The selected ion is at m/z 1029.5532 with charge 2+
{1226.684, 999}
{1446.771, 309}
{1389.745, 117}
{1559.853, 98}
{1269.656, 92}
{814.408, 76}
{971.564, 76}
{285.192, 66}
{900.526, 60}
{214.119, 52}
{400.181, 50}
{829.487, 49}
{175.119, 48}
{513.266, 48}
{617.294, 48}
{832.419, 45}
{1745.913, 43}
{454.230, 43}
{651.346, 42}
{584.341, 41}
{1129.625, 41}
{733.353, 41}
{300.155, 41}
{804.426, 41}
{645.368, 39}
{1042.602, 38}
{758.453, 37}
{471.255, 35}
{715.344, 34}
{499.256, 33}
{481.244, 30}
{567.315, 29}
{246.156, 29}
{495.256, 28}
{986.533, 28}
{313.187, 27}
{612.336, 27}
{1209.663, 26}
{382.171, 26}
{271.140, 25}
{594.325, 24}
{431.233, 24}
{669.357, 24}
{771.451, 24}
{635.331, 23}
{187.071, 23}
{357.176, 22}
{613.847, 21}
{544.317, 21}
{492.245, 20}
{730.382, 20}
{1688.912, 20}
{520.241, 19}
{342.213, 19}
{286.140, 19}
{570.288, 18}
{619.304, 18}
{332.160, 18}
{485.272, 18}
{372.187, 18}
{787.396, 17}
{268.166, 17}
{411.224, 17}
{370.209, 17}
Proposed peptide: VGGVGELGYPSAAAALTNAIAR - 99%
Mass error: +0.6 ppm
Matched intensity: 79%
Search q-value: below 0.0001
Peak assignments: y1 at 175.119; y2 at 246.156; y5 at 544.317; y6 at 645.368; y7 at 758.453; y8 at 829.487; y9 at 900.526; y10 at 971.564; y11 at 1042.602; y12 at 1129.625; y13 at 1226.684; y13^2 at 613.847; y14 at 1389.745; y15 at 1446.771; y16 at 1559.853; y18 at 1745.913; b3 at 214.119; b4 at 313.187; b5 at 370.209; b6 at 499.256; b7 at 612.336; b8 at 669.357; b9 at 832.419; y3-NH3 at 342.213; y13-NH3 at 1209.663; b6-H2O at 481.244; b7-H2O at 594.325; b8-H2O at 651.346; b9-H2O at 814.408; a4 at 285.192; a6 at 471.255; a7 at 584.341; a9 at 804.426; internal-GE at 187.071; internal-GGVG at 271.140; internal-VGE at 286.140; internal-GEL at 300.155; internal-GELG at 357.176
Likely also present: IDFATATDLDADGVYTFPADSQAQNALVR (3+, m/z 1029.16): b6 at 619.304; y7 at 771.451; y9 at 986.533; y12 at 1269.656

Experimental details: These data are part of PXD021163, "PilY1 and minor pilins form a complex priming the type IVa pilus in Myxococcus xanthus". The biological material was derived from Myxococcus xanthus DK 1622. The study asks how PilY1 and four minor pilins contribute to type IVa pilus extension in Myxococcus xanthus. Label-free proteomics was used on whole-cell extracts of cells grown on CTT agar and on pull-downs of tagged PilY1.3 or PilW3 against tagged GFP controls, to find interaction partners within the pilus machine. Conditions of this sample: strain: DK1622 derivative. Cleaved with trypsin. Instrument of acquisition: Q Exactive.